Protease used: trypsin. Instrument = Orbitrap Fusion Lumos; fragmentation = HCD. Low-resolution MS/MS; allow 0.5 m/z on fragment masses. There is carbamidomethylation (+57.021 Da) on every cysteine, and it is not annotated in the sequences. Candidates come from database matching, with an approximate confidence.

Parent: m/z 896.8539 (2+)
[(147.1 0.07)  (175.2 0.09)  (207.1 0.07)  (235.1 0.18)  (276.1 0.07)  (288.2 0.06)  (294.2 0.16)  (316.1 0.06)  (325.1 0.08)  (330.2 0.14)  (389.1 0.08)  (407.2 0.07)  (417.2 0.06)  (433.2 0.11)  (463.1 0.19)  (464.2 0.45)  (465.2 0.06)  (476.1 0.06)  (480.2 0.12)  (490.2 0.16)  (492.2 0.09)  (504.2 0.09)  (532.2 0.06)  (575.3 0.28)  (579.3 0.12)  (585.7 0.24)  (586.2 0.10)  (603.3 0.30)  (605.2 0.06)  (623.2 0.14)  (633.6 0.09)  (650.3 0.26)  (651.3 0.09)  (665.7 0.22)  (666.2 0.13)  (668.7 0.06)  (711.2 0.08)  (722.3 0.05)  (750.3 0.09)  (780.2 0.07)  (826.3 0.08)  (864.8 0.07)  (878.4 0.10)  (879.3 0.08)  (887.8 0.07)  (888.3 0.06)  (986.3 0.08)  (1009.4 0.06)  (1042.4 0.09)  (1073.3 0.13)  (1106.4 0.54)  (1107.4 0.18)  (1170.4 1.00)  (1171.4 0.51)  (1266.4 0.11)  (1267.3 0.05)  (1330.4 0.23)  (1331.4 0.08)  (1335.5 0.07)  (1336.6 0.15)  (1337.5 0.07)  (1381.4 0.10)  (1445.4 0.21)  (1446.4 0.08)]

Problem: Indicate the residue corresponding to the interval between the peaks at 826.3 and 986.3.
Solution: Spacing 160.0 -> cysteine (C) with carbamidomethylation, residue mass 160.0.

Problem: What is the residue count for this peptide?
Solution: Its length is 14 residues.

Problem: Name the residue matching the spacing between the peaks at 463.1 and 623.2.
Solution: Observed difference: 160.1. Matching residue: cysteine (C) with carbamidomethylation. Residue mass: 160.0.

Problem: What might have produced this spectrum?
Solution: FSLDCPSCDM[Oxidation]M[Oxidation]ELR, 99%

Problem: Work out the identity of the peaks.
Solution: 175.2: y1, 207.1: a2, 235.1: b2, 288.2: y2, 330.2: b3-H2O, 417.2: y3, 463.1: b4, 585.7: y9(2+), 605.2: b5-H2O, 623.2: b5, 665.7: y10(2+), 711.2: y5, 780.2: y12(2+), 826.3: y6, 887.8: parent-H2O(2+), 986.3: y7, 1073.3: y8, 1170.4: y9, 1171.4: y9+i, 1330.4: y10, 1331.4: y10+i, 1445.4: y11, 1446.4: y11+i